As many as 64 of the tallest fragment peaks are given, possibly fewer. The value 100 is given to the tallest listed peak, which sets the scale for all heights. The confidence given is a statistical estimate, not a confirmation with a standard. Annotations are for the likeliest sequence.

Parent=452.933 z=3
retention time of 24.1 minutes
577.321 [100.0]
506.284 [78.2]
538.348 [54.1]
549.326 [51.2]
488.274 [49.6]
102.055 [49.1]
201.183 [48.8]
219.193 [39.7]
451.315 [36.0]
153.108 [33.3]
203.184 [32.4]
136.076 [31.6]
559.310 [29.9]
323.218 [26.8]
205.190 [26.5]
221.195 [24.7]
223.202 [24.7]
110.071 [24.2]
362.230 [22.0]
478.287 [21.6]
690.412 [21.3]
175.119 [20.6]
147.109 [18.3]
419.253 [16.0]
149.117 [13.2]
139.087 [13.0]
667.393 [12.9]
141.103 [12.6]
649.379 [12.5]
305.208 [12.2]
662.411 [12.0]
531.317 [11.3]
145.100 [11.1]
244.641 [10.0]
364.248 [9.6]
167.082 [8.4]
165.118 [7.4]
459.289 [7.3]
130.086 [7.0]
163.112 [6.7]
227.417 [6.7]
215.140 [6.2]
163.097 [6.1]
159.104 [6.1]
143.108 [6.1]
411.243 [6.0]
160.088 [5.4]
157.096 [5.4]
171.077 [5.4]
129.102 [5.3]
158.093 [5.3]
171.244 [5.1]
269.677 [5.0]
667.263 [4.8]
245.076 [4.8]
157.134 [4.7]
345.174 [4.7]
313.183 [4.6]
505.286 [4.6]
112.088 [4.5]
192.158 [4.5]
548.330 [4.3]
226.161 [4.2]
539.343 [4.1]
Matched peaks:
102.06,immonium E
226.16,y1++
269.68,y2++
305.21,whole tag
362.23,b1+
419.25,b2+
451.32,y1+
478.29,a3+
488.27,b3-H2O+
506.28,b3+
538.35,y2+
549.33,a4+
559.31,b4-H2O+
577.32,b4+
649.38,y3-H2O+
667.39,y3+
Proposed peptide: [+304.2054]-GGSALESK[+304.2054], almost certain, 99%
Mods: an iTRAQ 8-plex tag on the N-terminus and an iTRAQ 8-plex tag on K8
Chemical formula: C44[13C]14H101N15[15N]2O19
Explained intensity: 47%
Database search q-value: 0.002
Measured neutral mass: 1355.777 Da
Stretches of unproven order: none

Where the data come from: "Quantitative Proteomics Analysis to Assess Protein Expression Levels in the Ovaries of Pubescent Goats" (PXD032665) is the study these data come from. Species sampled: Capra hircus. The sample: strain: Anhui white goat; material: ovary; itraq mix: prepubertal and pubertal ovaries. Proteolysis: trypsin. Which instrument? Q Exactive HF.